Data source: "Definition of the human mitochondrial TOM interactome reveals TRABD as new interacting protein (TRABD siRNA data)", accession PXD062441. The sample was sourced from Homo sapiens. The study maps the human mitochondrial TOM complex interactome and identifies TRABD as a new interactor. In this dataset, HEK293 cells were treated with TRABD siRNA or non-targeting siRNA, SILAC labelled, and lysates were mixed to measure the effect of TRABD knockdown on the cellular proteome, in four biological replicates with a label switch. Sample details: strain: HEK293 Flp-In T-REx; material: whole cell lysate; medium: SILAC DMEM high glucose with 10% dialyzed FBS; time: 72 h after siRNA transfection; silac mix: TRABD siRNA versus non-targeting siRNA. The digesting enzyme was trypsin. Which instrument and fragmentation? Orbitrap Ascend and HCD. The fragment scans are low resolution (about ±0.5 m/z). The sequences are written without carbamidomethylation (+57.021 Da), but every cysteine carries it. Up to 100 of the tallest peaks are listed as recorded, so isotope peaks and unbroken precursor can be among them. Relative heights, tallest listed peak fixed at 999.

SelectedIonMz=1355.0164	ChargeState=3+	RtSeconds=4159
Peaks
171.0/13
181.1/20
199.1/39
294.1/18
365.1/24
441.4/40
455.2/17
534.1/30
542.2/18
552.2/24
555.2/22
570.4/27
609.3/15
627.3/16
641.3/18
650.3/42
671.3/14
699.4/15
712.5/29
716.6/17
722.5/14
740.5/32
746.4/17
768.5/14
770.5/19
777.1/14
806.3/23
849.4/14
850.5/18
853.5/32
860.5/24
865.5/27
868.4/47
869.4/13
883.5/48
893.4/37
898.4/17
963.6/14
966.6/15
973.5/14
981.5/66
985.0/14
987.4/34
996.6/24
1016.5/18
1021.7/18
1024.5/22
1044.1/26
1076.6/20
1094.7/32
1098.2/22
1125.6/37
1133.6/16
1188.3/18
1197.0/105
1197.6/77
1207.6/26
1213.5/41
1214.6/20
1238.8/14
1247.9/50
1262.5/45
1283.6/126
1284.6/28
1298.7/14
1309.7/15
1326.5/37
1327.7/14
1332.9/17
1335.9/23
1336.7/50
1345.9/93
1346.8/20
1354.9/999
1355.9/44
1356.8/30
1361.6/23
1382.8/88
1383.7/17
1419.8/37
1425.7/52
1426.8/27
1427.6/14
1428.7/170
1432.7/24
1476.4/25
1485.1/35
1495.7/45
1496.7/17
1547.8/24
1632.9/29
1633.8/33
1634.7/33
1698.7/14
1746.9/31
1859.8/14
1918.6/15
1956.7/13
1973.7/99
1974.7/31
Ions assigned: [(1428.7, "y25^2"), (1973.7, "y16"), (1336.7, "y23^2"), (1262.5, "y9"), (1485.1, "y26^2"), (987.4, "y16^2"), (1094.7, "b10"), (853.5, "b8"), (1974.7, "y16 M+1"), (1632.9, "a16"), (1207.6, "b11"), (1044.1, "y17^2"), (1547.8, "y12"), (1432.7, "y11"), (860.5, "y6"), (1361.6, "y10"), (1076.6, "b10-18"), (746.4, "y5"), (455.2, "y3"), (1133.6, "y8"), (966.6, "b9"), (973.5, "y7"), (1859.8, "y15-17"), (1698.7, "y30^2"), (1956.7, "y16-17")]
Candidate: IIPTLEEGLQLPSPTATSQLPLESDAVECLNYQHYK(+8.01)
P(correct): 99%
Modified residues: a heavy SILAC label on K36 | Calculated mass: 4062.0387 Da | Mass error: -2.8 ppm | Protein: Heterogeneous nuclear ribonucleoprotein K (HNRNPK, P61978) | Protein positions: 104-139 | Observed mass: 4062.027 Da | Residues the ladder does not order: I1-E6, E7-G8, P12-S13, P14-Q19, P21-S24, Y32-Q33, H34-K36